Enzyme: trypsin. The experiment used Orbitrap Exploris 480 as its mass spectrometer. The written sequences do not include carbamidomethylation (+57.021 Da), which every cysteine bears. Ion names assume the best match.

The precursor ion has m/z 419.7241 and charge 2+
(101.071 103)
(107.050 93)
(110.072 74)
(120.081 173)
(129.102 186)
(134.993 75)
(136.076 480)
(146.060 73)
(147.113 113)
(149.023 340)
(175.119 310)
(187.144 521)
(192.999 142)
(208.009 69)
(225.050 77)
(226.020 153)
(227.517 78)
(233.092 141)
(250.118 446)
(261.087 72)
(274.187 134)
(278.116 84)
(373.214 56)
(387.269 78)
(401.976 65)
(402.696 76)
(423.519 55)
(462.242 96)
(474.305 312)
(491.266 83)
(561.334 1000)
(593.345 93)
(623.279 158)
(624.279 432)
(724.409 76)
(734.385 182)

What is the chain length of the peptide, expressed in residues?
Residue count: 7.

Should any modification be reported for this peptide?
None.

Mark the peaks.
y(1) = 175.119, y(2) = 274.187, y(3) = 387.269, y(4) = 474.305, y(5) = 561.334, y(6) = 724.409, b(2) = 278.116, b(2)-17 = 261.087, a(2) = 250.118, immonium Y = 136.076

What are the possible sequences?
NYSSLVR, very strong

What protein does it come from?
Tricarboxylate transport protein (CTP1, P38152), residues 158 to 164.

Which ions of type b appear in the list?
b2.

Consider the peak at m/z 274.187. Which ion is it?
m/z 274.187 = y(2); the last 2 residues (VR), charge 1+.

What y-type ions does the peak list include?
y1, y2, y3, y4, y5 and y6.